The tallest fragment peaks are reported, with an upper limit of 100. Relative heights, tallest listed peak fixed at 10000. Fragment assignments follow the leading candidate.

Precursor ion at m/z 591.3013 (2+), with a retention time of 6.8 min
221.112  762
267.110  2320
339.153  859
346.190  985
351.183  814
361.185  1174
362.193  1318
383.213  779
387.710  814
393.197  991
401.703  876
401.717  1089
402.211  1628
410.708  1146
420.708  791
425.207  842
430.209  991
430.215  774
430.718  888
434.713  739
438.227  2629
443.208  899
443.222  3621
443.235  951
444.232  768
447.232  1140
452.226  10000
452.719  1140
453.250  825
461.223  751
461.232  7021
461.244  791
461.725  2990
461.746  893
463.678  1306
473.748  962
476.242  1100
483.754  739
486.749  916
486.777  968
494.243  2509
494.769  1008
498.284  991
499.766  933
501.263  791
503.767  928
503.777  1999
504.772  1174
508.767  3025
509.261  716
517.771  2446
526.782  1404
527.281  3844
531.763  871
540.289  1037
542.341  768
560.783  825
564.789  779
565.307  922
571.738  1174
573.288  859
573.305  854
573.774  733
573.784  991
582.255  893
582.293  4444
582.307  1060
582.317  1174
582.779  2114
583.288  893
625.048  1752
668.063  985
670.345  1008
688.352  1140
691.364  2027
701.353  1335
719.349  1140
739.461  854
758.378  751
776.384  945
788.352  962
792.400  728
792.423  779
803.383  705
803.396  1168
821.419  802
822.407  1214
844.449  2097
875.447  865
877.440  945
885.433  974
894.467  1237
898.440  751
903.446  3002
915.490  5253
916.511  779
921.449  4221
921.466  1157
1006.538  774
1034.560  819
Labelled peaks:
362.19,y3 +TLE
688.35,y6 +PQT
844.45,y7 +R
915.49,y8 +A
526.78,y9 2+ +H
267.11,b2 +EH
494.24,b4 +AR
719.35,b6 +PQ
410.71,b7 2+ +T
921.45,b8 +T
461.23,b8 2+
517.77,b9 2+ +L
670.35,y6-H2O
476.24,b4-H2O
573.29,b5-H2O
701.35,b6-H2O
351.18,b6-H2O 2+
803.38,b7-NH3
401.70,b7-H2O 2+
903.45,b8-H2O
452.23,b8-H2O 2+
452.72,b8-NH3 2+
508.77,b9-H2O 2+
509.26,b9-NH3 2+
691.36,a6
582.29,p-H2O 2+
582.78,p-NH3 2+
Shortlist:
1. EHARPQTTLE, 99%
Mods: none
Precursor error: +3.7 ppm
Bond coverage: 8 of 9
Organism: Mus musculus
Observed mass: 1180.588 Da
Residues the ladder does not order: P5-Q6

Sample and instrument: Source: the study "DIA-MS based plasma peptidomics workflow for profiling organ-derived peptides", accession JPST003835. The sample was obtained from Mus musculus. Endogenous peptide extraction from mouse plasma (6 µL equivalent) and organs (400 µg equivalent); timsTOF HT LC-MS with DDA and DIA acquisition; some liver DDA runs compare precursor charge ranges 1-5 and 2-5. Recorded for this sample: material: liver; extract: endogenous peptide extract. These are peptides measured without any protease digest. Instrument for these spectra: timsTOF HT.